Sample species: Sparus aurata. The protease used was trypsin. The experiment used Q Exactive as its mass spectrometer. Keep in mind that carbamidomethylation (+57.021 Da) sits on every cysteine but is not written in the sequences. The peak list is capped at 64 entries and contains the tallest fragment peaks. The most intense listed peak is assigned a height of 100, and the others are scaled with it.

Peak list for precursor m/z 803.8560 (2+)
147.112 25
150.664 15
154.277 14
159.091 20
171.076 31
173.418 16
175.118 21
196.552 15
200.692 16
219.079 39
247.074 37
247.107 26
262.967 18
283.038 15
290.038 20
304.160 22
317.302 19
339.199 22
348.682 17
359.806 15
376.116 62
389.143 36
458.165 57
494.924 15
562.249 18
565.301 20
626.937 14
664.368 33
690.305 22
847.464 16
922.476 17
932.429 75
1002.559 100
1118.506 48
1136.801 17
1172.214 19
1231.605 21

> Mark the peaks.
  175.118 y1 +R
  304.160 y2 +E
  562.249 y4 +EE
  690.305 y5 +Q
  932.429 y7 +EL
  1118.506 y8 +W
  247.074 b2 +DM
  376.116 b3 +E
  219.079 a2
  159.091 immonium W

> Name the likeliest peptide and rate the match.
- DMELWELQEEER, almost certain, 99%

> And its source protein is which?
Eukaryotic translation initiation factor 3 subunit A (EIF3A, A0A671XTV4), residues 721 to 732.

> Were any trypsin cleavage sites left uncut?
Zero missed sites.